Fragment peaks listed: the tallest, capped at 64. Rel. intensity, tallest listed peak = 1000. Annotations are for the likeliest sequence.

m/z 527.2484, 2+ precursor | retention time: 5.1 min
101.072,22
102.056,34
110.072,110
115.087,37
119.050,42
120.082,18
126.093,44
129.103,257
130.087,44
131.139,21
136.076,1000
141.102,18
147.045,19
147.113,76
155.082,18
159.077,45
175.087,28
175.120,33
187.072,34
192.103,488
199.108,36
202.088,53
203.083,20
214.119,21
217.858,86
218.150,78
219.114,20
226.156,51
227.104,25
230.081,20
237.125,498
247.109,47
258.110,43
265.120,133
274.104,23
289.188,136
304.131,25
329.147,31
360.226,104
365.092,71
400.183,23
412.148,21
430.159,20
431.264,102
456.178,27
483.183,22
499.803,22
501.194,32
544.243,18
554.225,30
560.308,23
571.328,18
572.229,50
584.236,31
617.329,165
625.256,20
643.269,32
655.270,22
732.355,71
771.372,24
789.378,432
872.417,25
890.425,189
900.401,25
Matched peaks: 102.06 (imm E) | 129.10 (y1-H2O) | 130.09 (y1-NH3) | 136.08 (imm Y) | 147.11 (y1) | 159.08 (internal TG) | 187.07 (internal GE) | 214.12 (internal AAA) | 218.15 (y2) | 230.08 (internal GDG) | 237.13 (a2) | 247.11 (b2-H2O) | 258.11 (internal GEA) | 265.12 (b2) | 274.10 (internal TGD) | 289.19 (y3) | 304.13 (b3-H2O) | 329.15 (internal GEAA) | 360.23 (y4) | 431.26 (y5) | 560.31 (y6) | 617.33 (y7) | 732.36 (y8) | 771.37 (y9-H2O) | 789.38 (y9) | 872.42 (y10-H2O) | 890.43 (y10)
Peptide: YTGDGEAAAAK (99%)
Mods: none
Molecular formula: C44H68N12O18
Precursor mass error: +4.5 ppm
Intensity explained: 69%
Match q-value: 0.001
Observed mass: 1052.482 Da

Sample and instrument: Material from Zea mays was analysed. Cleaved with trypsin. Instrument used: Q Exactive Plus. Fragmentation used: HCD.